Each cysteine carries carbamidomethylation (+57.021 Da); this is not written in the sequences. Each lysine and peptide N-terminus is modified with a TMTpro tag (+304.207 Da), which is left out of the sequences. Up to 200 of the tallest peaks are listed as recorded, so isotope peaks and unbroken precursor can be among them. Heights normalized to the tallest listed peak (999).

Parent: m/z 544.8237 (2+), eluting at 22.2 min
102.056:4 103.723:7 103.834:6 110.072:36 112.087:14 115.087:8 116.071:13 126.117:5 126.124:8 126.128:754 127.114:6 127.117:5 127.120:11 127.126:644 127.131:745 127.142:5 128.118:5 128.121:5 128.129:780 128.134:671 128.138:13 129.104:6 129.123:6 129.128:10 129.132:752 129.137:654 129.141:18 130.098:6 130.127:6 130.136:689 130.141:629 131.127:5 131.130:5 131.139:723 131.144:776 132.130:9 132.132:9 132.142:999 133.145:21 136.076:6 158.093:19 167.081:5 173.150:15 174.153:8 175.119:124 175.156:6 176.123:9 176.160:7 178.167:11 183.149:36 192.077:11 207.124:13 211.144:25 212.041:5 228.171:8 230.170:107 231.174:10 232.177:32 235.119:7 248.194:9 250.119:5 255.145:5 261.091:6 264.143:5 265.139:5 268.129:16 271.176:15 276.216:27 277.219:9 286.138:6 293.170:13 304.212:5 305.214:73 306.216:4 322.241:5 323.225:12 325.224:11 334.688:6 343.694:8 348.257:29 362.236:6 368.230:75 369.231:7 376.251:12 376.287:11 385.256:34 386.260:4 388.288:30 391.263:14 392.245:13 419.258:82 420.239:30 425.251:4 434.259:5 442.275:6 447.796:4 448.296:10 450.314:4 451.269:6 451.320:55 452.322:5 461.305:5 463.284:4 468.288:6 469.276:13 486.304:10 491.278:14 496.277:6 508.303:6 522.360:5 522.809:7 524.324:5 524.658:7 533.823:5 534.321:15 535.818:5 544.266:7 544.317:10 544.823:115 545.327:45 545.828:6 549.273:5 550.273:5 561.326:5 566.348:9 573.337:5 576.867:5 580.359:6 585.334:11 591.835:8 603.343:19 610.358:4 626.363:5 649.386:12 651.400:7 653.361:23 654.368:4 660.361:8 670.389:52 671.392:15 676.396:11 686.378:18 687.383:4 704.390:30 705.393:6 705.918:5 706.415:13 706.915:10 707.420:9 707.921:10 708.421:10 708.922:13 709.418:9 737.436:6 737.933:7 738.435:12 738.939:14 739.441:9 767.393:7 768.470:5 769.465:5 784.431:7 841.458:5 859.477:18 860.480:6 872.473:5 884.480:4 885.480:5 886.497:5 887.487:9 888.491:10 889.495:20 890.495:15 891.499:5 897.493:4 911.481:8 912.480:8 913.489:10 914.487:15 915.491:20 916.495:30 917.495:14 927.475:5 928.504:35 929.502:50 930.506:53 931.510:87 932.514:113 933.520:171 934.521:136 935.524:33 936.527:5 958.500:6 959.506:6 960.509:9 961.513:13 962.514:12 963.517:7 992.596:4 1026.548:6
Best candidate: NPSTPIR
Assignment confidence: likely, 80%
Measured neutral mass: 1087.633 Da
Identified fragments:
ion	m/z
imm R-NH3	112.09
tag reporter	126.12
tag reporter	126.12
tag reporter	126.13
tag reporter	127.12
tag reporter	127.13
tag reporter	127.13
tag reporter	128.13
tag reporter	128.13
tag reporter	128.14
tag reporter	129.13
tag reporter	129.13
tag reporter	129.14
tag reporter	129.14
tag reporter	130.14
tag reporter	130.14
tag reporter	131.14
tag reporter	131.14
tag reporter	132.14
tag reporter	133.15
y1-NH3	158.09
y1	175.12
y1 13C	176.12
int PST-H2O	268.13
y2-NH3	271.18
int PST	286.14
tag ion	305.21
tag ion 13C	306.22
y3-NH3	368.23
y3-NH3 13C	369.23
y3	385.26
y3 13C	386.26
a1	391.26
b1	419.26
y4-NH3	469.28
y4	486.30
int PSTPI	496.28
precursor-H2O++	535.82
precursor++	544.82
precursor++ 13C	545.33
precursor++ 13C2	545.83
y5	573.34
b3-H2O	585.33
b3	603.34
y6-NH3	653.36
y6-NH3 13C	654.37
y6	670.39
y6 13C	671.39
a4	676.40
b4-H2O	686.38
b4-H2O 13C	687.38
b4	704.39
b4 13C	705.39
b6-NH3	897.49

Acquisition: The sample was taken from Arabidopsis thaliana. Digestion was done with trypsin. Run on Q Exactive HF, fragmented with HCD.